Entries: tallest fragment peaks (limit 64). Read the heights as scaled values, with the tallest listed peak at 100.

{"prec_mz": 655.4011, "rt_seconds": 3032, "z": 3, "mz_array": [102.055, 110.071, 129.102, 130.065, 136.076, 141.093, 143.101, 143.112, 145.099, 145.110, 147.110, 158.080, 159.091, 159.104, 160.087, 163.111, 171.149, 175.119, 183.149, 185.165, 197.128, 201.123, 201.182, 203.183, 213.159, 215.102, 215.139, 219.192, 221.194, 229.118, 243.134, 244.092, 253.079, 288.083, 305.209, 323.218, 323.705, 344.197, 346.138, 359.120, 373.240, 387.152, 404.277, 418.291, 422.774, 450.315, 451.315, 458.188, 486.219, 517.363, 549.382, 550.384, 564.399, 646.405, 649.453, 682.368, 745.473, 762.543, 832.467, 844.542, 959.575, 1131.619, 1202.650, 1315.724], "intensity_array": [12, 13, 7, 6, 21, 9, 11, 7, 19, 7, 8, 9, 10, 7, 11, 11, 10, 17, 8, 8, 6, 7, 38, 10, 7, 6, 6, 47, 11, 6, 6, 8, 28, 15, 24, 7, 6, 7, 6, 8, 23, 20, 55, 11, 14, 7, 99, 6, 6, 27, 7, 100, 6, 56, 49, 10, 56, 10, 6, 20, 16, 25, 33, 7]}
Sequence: (itraq8)-VIEVVN(deam)GDALVVK(itraq8), 99%
Mods: an iTRAQ 8-plex tag on the N-terminus, deamidation on N6 and an iTRAQ 8-plex tag on K13; Formula: C75[13C]14H154N20[15N]2O26; Theoretical neutral mass: 1963.1815 Da; Error: -0.0 ppm; Source protein: Staphylococcal nuclease domain-containing protein 1 (C7M84_008091, A0A423TAD8); Species: Penaeus vannamei; Neutral mass: 1963.181 Da; Residues the ladder does not order: G7-D8
Assignments:
y1 451.315
y2 550.384
y3 649.453
y4 762.543
b1 404.277
b2 517.363
b3 646.405
b4 745.473
b5 844.542
b6 959.575
b8 1131.619
b9 1202.650
b10 1315.724
LV-28 internal 185.165
EV-28 internal 201.123
LV internal 213.159
VN(deam) internal 215.102
IE-28 internal 215.139
EV internal 229.118
IE internal 243.134
GDA internal 244.092
N(deam)GD internal 288.083
N(deam)GDA internal 359.120
VN(deam)GD internal 387.152
imm(E) 102.055
whole tag 305.209

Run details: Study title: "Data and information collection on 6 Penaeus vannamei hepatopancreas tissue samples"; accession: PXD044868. Sample source (organism): Penaeus vannamei. The sample: material: hepatopancreas; treatment: white spot syndrome virus infection; time: 12 h post infection. Peptides were generated by digestion with trypsin. The instrument used was Q Exactive HF.